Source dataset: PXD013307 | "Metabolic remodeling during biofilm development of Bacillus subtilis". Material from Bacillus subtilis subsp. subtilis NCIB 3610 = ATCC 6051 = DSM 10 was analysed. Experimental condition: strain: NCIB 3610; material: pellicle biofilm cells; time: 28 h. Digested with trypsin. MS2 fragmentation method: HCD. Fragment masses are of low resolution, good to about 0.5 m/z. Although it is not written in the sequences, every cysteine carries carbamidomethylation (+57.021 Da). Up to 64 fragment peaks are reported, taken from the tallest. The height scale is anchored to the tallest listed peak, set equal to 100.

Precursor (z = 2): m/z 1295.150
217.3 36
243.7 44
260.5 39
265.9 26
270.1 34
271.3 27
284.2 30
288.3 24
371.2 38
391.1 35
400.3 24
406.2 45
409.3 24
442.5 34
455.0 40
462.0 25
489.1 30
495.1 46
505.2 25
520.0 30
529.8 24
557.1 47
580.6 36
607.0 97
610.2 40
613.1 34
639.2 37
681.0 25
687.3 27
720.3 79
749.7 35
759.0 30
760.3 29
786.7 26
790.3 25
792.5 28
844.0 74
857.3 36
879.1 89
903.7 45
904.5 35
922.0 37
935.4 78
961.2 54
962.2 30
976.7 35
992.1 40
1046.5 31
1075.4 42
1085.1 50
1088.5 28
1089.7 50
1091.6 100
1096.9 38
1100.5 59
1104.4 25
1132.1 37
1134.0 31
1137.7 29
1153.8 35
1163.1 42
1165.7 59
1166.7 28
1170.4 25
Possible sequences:
1. TEEERFHETLNEGLAILSEMIK (prob. 0.90)
Modifications: none
Molecular formula: C112H181N29O39S
Theoretical neutral mass: 2588.2792 Da
Bond coverage: 7 of 21
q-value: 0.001
From protein: Alanine--tRNA ligase (alaS, O34526)
Residues: 356-377
Species: Bacillus subtilis
Peak labels:
* 391.1 = y3
* 489.1 = b4
* 520.0 = y4
* 607.0 = y5
* 720.3 = y6
* 786.7 = b13++
* 792.5 = b6